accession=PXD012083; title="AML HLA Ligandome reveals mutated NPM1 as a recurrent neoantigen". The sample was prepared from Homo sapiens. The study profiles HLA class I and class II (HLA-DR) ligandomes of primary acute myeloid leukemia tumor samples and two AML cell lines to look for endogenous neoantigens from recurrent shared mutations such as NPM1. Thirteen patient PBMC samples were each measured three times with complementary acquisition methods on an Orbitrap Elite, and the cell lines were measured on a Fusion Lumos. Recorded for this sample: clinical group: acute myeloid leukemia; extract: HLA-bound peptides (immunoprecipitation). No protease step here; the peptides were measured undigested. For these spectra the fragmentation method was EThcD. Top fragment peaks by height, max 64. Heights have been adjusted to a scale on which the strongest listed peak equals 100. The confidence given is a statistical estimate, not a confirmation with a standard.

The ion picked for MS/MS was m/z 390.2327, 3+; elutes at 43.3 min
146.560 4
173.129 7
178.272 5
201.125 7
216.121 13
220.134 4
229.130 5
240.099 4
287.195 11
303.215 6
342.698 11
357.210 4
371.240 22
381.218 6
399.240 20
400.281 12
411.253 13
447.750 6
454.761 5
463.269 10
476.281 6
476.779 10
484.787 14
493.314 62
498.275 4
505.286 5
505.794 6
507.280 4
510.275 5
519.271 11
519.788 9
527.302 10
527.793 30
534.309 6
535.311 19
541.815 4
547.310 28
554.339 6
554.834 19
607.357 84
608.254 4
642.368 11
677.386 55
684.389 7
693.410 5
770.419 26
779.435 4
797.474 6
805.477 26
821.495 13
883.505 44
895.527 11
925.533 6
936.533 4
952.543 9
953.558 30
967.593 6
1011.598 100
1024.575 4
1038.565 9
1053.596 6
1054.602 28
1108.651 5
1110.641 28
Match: VTFKNYIKR, probability 0.99
Chemical formula: C55H89N15O13
Monoisotopic mass: 1167.6764 Da
Mass error: -0.1 ppm
Explained intensity: 62%
Bond coverage: 8 of 8
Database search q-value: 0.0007
From protein: Exportin-2 (CSE1L, P55060)
Location: 64-72
Residues the ladder does not order: none
Fragment ions:
303.22: y2
693.41: y5
821.50: y6
411.25: y6++
484.79: y7++
535.31: y8++
357.21: y8+++
287.20: z2
400.28: z3
677.39: z5
805.48: z6
952.54: z7
476.78: z7++
1053.60: z8
527.30: z8++
201.13: b2
493.31: c4
607.36: c5
770.42: c6
883.51: c7
1011.60: c8
953.56: z7+H
1054.60: z8+H
173.13: a2